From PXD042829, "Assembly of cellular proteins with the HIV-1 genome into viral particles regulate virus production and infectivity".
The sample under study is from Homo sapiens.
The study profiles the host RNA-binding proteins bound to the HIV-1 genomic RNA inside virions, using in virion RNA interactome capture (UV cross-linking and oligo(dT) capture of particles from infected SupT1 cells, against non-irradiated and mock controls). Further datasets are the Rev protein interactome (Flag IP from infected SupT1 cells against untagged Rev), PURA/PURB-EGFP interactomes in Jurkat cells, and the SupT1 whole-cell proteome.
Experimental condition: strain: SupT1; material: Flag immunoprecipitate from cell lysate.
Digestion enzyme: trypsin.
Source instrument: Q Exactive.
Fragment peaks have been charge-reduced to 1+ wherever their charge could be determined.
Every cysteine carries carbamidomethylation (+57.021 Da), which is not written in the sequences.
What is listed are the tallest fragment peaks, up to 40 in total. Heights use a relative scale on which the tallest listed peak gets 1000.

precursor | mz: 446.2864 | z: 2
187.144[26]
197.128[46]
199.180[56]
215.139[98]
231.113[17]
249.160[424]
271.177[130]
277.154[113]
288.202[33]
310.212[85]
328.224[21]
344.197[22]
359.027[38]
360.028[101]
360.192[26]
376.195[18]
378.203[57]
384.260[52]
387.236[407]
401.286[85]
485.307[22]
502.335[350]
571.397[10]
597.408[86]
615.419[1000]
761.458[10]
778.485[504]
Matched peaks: y2 288.202 | y3 401.286 | y4 502.335 | y5 615.419 | y6 778.485 | b2 277.154 | y2-NH3 271.177 | y3-NH3 384.260 | y4-NH3 485.307 | y5-H2O 597.408 | y6-NH3 761.458 | a2 249.160 | int. LT-CO 187.144 | int. LT-H2O 197.128 | int. LT 215.139 | int. LTL-H2O 310.212 | int. LTL 328.224 | int. YLT-H2O 360.192 | int. YLT 378.203
Peptide candidates:
1) IYLTLLR (about even, 50%)
2) LYITLIR (about even, 50%)
These differ only by I and L, which have the same mass.